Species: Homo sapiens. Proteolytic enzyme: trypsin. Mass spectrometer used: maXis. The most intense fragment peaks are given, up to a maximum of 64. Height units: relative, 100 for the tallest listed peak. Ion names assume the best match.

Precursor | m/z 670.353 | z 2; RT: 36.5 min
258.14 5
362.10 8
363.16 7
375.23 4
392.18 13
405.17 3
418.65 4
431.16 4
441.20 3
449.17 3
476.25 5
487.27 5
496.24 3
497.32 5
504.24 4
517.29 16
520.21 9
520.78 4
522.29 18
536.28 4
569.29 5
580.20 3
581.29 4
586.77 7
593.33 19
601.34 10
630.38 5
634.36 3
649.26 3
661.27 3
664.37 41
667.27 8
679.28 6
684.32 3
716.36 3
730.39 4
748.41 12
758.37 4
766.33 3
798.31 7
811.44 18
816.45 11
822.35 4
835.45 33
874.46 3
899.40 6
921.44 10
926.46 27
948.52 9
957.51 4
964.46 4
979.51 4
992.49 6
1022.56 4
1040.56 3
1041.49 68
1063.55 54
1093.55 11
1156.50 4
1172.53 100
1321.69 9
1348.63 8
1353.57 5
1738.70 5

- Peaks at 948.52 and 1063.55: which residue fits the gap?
  A residue mass of 115.03, that of aspartate (D), matches the observed gap of 115.03.

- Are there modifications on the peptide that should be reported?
  No modifications to list.

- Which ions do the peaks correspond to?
  601.34: y5, 748.41: y6 +F, 835.45: y7 +S, 948.52: y8 +L, 1063.55: y9 +D, 392.18: b3 +YLD

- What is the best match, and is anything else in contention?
  YLDLSFNQIAR (very strong, 99%)

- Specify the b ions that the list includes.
  b3.

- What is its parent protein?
  Lumican (LUM, P51884), residues 188 to 198.

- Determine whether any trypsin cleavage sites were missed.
  It has none.